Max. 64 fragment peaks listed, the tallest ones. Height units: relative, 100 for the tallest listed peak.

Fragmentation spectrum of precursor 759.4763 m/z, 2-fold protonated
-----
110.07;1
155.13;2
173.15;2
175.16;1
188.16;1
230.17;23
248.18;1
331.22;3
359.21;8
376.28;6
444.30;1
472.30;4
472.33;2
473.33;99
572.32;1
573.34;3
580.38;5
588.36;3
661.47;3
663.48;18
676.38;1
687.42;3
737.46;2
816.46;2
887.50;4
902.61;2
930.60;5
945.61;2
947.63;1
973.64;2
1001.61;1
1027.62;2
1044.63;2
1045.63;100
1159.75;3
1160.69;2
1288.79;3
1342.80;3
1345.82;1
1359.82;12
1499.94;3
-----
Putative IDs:
1. [TMT6plex]-ELTK[TMT6plex]DPK[TMT6plex] - 0.99
Modified residues: a TMT 6/10/11-plex tag on the N-terminus, a TMT 6/10/11-plex tag on K4 and a TMT 6/10/11-plex tag on K7 | Chemical formula: C60[13C]12H123N12[15N]3O19 | Precursor error: -3.5 ppm | Bonds covered: 6 of 6 | Protein: Phosphopentomutase (deoB, P63925) | Residues: 182-188 | Organism: Staphylococcus aureus | Precursor neutral mass: 1516.938 Da
Peak labels: 1045.63: b5; 473.33: y2; 230.17: tag ion; 359.21: b1; 376.28: y1; 580.38: y6^2; 930.60: b4; 472.30: b2; 687.42: internal-LTK[TMT6plex]D; 1159.75: y6; 573.34: b3; 331.22: a1; 588.36: y3; 902.61: a4; 1027.62: b5-18; 945.61: y4; 444.30: a2

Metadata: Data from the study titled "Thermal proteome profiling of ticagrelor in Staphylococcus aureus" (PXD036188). Species sampled: Staphylococcus aureus. The sample: tmt mix: ticagrelor doses and temperatures (2D thermal proteome profiling). Digestion of the proteins employed trypsin. Instrument used: Q Exactive.